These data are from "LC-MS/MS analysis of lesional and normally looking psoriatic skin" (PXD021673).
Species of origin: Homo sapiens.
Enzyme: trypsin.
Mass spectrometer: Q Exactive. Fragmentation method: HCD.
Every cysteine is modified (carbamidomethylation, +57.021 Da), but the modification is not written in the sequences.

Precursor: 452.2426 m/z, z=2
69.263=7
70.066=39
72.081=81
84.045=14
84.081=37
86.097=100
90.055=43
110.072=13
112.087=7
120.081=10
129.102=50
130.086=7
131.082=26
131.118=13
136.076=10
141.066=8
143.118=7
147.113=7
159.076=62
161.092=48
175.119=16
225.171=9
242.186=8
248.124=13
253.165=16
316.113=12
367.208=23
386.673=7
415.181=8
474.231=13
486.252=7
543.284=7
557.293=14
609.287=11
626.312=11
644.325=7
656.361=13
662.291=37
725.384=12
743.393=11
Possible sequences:
#1 LKEDAVSAA	99%
PTMs: none | Formula: C38H66N10O15 | Precursor error: -0.3 ppm | Backbone bonds with an ion: 6 of 8 | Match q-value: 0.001 | Precursor neutral mass: 902.471 Da | Cleavage: one end was not made by the enzyme | Stretches of unproven order: L1-K2, E3-D4
Marked peaks:
69.263=7 [none]
70.066=39 [none]
72.081=81 [V immonium]
84.045=14 [E-H2O immonium]
84.081=37 [K-NH3 immonium]
86.097=100 [L/I immonium]
90.055=43 [y1]
110.072=13 [none]
112.087=7 [none]
120.081=10 [none]
129.102=50 [none]
130.086=7 [none]
131.082=26 [internal SA-CO]
131.118=13 [none]
136.076=10 [none]
141.066=8 [internal SA-H2O]
143.118=7 [none]
147.113=7 [none]
159.076=62 [internal SA]
161.092=48 [y2]
175.119=16 [none]
225.171=9 [none]
242.186=8 [b2]
248.124=13 [y3]
253.165=16 [none]
316.113=12 [internal EDA]
367.208=23 [none]
386.673=7 [none]
415.181=8 [internal EDAV]
474.231=13 [none]
486.252=7 [b4]
543.284=7 [none]
557.293=14 [b5]
609.287=11 [none]
626.312=11 [none]
644.325=7 [none]
656.361=13 [b6]
662.291=37 [none]
725.384=12 [b7-H2O]
743.393=11 [b7]